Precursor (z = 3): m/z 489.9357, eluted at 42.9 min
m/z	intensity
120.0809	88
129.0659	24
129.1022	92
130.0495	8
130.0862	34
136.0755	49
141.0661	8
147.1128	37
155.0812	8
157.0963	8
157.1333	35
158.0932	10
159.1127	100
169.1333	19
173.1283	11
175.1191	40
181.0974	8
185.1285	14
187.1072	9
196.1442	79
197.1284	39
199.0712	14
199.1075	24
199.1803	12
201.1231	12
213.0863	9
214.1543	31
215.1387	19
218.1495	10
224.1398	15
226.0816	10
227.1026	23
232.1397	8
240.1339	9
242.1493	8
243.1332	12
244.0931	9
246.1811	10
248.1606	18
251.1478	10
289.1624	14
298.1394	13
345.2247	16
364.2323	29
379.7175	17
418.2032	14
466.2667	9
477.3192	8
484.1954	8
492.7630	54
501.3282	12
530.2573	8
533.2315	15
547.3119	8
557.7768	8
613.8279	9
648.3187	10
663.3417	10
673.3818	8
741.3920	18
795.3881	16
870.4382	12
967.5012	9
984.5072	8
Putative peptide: QILEPEAADRLGR
Chance of being right: 99%
Formula: C62H106N20O21
Peaks accounted for: 158.0932 y1-NH3 | 175.1191 y1 | 214.1543 a2 | 224.1398 b2-H2O | 232.1397 y2 | 242.1493 b2 | 298.1394 internal PEA | 345.2247 y3 | 379.7175 y7 2+ | 466.2667 b4-H2O | 492.7630 y9 2+ | 501.3282 y4 | 613.8279 y11 2+ | 741.3920 y7-NH3 | 870.4382 y8-NH3 | 967.5012 y9-NH3 | 984.5072 y9

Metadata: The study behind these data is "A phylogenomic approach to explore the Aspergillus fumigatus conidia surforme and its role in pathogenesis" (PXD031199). Recorded for this sample: material: conidial surface peptides (trypsin shaving); medium: potato dextrose agar. Proteins were subjected to digestion with trypsin. The mass spectrometer used for acquisition was Q Exactive HF.